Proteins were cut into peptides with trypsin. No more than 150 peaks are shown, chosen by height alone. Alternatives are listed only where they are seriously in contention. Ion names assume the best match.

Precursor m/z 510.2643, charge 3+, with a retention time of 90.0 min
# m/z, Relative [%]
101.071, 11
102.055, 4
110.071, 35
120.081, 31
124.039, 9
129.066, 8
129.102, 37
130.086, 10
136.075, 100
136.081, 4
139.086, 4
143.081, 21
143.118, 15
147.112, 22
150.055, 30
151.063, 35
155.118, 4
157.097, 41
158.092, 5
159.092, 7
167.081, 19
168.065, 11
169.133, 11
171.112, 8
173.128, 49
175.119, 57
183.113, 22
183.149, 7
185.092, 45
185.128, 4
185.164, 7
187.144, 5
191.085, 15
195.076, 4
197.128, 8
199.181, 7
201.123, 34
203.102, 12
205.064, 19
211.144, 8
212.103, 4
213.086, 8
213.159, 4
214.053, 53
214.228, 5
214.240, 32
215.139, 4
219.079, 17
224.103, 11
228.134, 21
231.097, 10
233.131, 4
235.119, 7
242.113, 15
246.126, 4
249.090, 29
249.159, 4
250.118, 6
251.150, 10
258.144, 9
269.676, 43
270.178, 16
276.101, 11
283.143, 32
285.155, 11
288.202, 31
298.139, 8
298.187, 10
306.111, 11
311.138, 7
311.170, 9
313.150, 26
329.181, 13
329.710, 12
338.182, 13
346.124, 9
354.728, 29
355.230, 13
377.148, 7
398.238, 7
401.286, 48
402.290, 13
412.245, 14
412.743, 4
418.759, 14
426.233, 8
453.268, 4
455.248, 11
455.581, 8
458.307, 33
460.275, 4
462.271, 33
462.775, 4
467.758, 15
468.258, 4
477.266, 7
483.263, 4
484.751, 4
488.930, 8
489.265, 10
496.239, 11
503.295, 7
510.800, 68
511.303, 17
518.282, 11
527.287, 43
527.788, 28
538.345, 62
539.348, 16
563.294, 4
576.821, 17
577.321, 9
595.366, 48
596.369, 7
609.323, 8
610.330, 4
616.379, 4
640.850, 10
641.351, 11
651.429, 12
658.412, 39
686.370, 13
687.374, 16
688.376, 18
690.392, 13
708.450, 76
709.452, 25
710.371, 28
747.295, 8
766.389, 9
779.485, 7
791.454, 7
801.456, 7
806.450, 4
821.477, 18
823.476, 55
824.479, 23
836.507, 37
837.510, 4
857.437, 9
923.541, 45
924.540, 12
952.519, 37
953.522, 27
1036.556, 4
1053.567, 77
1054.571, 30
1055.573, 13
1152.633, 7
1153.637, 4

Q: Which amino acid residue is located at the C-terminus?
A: R (arginine).

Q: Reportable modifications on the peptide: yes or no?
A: Yes. Reportable: oxidation on M2.

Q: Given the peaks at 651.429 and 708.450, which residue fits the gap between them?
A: Peak-to-peak difference 57.021; matches glycine (G), residue mass 57.021.

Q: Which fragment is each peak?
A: 175.119 -> y1; 288.202 -> y2; 401.286 -> y3; 538.345 -> y4; 269.676 -> y4(2+); 651.429 -> y5; 708.450 -> y6; 354.728 -> y6(2+); 823.476 -> y7; 412.245 -> y7(2+); 952.519 -> y8; 1053.567 -> y9; 527.287 -> y9(2+); 1152.633 -> y10; 576.821 -> y10(2+); 640.850 -> y12(2+); 249.090 -> b2; 306.111 -> b3; 377.148 -> b4; 158.092 -> y1-NH3; 806.450 -> y7-NH3; 467.758 -> y8-H2O(2+); 518.282 -> y9-H2O(2+); 185.092 -> b2-CH4SO; 242.113 -> b3-CH4SO; 313.150 -> b4-CH4SO; 488.930 -> prec-CH4SO(3+); 228.134 -> internal GAV; 276.101 -> internal M[Oxidation]GA; 329.181 -> internal GAVT; 346.124 -> internal TED; 102.055 -> Imm-E; 110.071 -> Imm-H; 270.178 -> y4(2+) 13C; 355.230 -> y6(2+) 13C; 402.290 -> y3 13C; 412.743 -> y7(2+) 13C; 468.258 -> y8-H2O(2+) 13C; 489.265 -> prec-CH4SO(3+) 13C; 527.788 -> y9(2+) 13C; 539.348 -> y4 13C; 577.321 -> y10(2+) 13C; 641.351 -> y12(2+) 13C; 709.452 -> y6 13C; 824.479 -> y7 13C; 953.522 -> y8 13C; 1054.571 -> y9 13C; 1055.573 -> y9 13C2; 1153.637 -> y10 13C

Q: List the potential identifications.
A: TM[Oxidation]GAVTEDGLHLIR, very high